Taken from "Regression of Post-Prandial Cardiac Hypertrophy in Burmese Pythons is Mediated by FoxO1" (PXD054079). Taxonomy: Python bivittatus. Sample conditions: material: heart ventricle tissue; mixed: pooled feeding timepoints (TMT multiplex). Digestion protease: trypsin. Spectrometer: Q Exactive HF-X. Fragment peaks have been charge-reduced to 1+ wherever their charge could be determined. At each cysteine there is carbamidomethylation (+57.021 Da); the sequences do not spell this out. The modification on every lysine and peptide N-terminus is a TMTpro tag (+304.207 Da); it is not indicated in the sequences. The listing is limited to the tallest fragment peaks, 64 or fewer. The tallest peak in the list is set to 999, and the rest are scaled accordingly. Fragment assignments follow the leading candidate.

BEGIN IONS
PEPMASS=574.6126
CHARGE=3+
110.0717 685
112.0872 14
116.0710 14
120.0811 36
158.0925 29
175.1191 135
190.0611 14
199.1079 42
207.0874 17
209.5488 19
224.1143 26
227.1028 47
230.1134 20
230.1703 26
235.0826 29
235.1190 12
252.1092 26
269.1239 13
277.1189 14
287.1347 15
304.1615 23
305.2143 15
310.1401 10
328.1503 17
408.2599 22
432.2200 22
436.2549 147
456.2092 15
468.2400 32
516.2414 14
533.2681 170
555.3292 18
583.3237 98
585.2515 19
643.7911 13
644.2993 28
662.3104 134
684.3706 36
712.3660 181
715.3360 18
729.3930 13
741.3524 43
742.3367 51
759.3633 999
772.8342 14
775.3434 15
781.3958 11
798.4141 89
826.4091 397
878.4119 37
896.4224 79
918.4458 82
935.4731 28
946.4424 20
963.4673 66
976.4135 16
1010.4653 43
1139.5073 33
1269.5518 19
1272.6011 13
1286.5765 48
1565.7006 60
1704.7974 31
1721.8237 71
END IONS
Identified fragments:
* 175.1191 = y1
* 304.1615 = y2
* 432.2200 = y3
* 533.2681 = y4
* 662.3104 = y5
* 759.3633 = y6
* 896.4224 = y7
* 1010.4653 = y8
* 1139.5073 = y9
* 1286.5765 = y10
* 643.7911 = y10 2+
* 436.2549 = b1
* 583.3237 = b2
* 712.3660 = b3
* 826.4091 = b4
* 963.4673 = b5
* 158.0925 = y1-NH3
* 287.1347 = y2-NH3
* 516.2414 = y4-NH3
* 644.2993 = y5-H2O
* 741.3524 = y6-H2O
* 742.3367 = y6-NH3
* 878.4119 = y7-H2O
* 1269.5518 = y10-NH3
* 946.4424 = b5-NH3
* 1272.6011 = b8-H2O
* 408.2599 = a1
* 555.3292 = a2
* 684.3706 = a3
* 798.4141 = a4
* 935.4731 = a5
* 1721.8237 = p
* 199.1079 = internal PE-CO
* 224.1143 = internal NH-CO
* 227.1028 = internal PE
* 230.1134 = internal TQ
* 235.1190 = internal HP
* 252.1092 = internal NH
* 277.1189 = internal FQ(+0.98)
* 310.1401 = internal PET-H2O
* 328.1503 = internal PET
* 456.2092 = internal PETQ
* 585.2515 = internal PETQE
* 110.0717 = imm(H)
* 112.0872 = imm(R-NH3)
* 120.0811 = imm(F)
* 305.2143 = intact tag
Best match: MFQ(+0.98)NHPETQER
Probability correct: 99%
Mods: deamidation on Q3
Monoisotopic mass: 1720.8164 Da
Error: -0.2 ppm
Intensity explained: 91%
Backbone bonds with an ion: 10 of 10
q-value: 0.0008
Order taken from the database: none